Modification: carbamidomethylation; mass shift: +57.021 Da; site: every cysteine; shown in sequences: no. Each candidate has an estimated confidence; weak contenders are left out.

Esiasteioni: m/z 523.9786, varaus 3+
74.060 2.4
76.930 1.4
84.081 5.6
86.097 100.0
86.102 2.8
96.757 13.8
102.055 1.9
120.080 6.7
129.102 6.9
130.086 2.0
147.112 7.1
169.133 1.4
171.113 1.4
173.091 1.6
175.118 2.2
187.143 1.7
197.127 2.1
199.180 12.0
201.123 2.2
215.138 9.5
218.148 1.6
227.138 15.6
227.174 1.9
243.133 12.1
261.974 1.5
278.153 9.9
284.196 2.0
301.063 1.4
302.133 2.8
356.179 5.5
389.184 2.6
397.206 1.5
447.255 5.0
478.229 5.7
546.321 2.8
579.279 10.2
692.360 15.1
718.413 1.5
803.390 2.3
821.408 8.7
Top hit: ILGILIDNATVGATAK - strong, 90%
Modified residues: none; Matched intensity: 53%; Bond coverage: 7 of 15; Source protein: Peptidase M24 domain-containing protein (TRIADDRAFT_64279, B3S8A7); Measured neutral mass: 1568.914 Da
Ion assignments:
74.060 2.4 (y_1++)
76.930 1.4 (unknown)
84.081 5.6 (imm(K-NH3))
86.097 100.0 (imm(L/I))
86.102 2.8 (unknown)
96.757 13.8 (unknown)
102.055 1.9 (unknown)
120.080 6.7 (unknown)
129.102 6.9 (y_1-H2O)
130.086 2.0 (y_1-NH3)
147.112 7.1 (y_1)
169.133 1.4 (unknown)
171.113 1.4 (int. LG)
173.091 1.6 (int. AT)
175.118 2.2 (unknown)
187.143 1.7 (unknown)
197.127 2.1 (unknown)
199.180 12.0 (a_2)
201.123 2.2 (y_2-NH3)
215.138 9.5 (unknown)
218.148 1.6 (y_2)
227.138 15.6 (unknown)
227.174 1.9 (b_2)
243.133 12.1 (unknown)
261.974 1.5 (unknown)
278.153 9.9 (unknown)
284.196 2.0 (b_3)
301.063 1.4 (unknown)
302.133 2.8 (unknown)
356.179 5.5 (unknown)
389.184 2.6 (unknown)
397.206 1.5 (unknown)
447.255 5.0 (y_5)
478.229 5.7 (unknown)
546.321 2.8 (y_6)
579.279 10.2 (unknown)
692.360 15.1 (unknown)
718.413 1.5 (y_8)
803.390 2.3 (unknown)
821.408 8.7 (unknown)

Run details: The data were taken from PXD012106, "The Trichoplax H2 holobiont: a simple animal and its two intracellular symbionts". This sample is of Trichoplax sp. H2 origin. Experimental condition: material: whole animals. The enzyme used for digestion was trypsin. Note that the data were acquired on Q Exactive with HCD fragmentation.